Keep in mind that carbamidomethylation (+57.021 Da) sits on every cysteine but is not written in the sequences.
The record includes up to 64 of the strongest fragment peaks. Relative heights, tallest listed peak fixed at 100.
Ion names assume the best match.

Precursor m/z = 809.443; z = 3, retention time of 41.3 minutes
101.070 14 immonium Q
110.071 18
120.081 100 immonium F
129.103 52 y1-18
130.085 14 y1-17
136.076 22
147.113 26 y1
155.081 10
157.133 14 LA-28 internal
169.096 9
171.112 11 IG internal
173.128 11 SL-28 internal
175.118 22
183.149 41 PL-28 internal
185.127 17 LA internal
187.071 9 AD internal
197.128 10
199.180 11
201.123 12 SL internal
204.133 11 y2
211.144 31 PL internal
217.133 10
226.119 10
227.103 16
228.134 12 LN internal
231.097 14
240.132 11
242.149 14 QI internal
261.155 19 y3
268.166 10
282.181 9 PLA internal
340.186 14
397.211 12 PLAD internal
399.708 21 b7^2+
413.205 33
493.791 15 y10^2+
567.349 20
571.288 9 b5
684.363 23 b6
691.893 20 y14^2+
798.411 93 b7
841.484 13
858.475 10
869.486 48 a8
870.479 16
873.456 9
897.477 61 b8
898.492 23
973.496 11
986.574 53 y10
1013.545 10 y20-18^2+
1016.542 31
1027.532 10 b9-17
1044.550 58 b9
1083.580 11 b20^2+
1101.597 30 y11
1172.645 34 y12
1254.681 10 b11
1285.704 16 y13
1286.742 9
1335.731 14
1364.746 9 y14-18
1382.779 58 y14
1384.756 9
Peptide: ERPTSLNVFPLADGTVRAQIGGK
Conf.: 98%
Chemical formula: C106H176N32O33 | Calculated monoisotopic mass: 2425.3078 Da | Share of listed intensity explained: 73% | Precursor neutral mass: 2425.307 Da | Residues the ladder does not order: E1-S5, G14-I20

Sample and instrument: Sample conditions: run type: standard. How were the ions fragmented? By HCD. Source: synthetic peptides.